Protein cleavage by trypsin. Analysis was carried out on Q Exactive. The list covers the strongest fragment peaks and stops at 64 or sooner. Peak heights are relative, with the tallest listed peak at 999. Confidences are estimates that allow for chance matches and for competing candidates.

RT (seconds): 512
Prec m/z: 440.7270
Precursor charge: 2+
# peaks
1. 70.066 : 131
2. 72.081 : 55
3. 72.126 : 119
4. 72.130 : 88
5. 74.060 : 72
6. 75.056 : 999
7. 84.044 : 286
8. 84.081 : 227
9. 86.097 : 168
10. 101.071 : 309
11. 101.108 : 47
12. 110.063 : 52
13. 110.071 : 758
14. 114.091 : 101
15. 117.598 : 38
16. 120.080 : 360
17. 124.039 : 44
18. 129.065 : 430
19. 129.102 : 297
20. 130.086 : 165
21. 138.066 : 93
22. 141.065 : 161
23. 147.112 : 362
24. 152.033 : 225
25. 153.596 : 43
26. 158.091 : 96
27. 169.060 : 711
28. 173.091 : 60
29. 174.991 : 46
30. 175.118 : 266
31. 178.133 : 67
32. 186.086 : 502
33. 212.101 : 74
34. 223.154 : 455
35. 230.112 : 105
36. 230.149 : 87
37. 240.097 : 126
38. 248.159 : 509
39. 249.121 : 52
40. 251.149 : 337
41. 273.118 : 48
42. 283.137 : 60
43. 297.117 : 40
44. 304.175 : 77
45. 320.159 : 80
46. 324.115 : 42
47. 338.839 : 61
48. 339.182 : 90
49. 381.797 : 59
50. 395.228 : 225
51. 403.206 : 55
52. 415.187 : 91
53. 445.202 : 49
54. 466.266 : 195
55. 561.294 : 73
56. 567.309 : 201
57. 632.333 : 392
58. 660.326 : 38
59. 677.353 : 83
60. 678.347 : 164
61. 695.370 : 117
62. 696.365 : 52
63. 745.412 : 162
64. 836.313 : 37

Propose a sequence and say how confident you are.
#1 GQQTAFTK | almost certain

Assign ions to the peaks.
74.060 (immonium T) | 84.044 (immonium Q-NH3) | 84.081 (immonium K-NH3) | 101.071 (immonium Q) | 101.108 (immonium K) | 120.080 (immonium F) | 129.102 (y1-H2O) | 130.086 (y1-NH3) | 147.112 (y1) | 158.091 (a2) | 169.060 (b2-NH3) | 186.086 (b2) | 230.149 (y2-H2O) | 248.159 (y2) | 297.117 (b3-NH3) | 320.159 (internal TAF) | 339.182 (y6-H2O(2+)) | 395.228 (y3) | 403.206 (y7-H2O(2+)) | 415.187 (b4) | 466.266 (y4) | 567.309 (y5) | 677.353 (y6-H2O) | 678.347 (y6-NH3) | 695.370 (y6)

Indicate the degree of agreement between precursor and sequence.
Computed m/z 440.7298, giving -6.3 ppm error.

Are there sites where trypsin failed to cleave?
None were missed.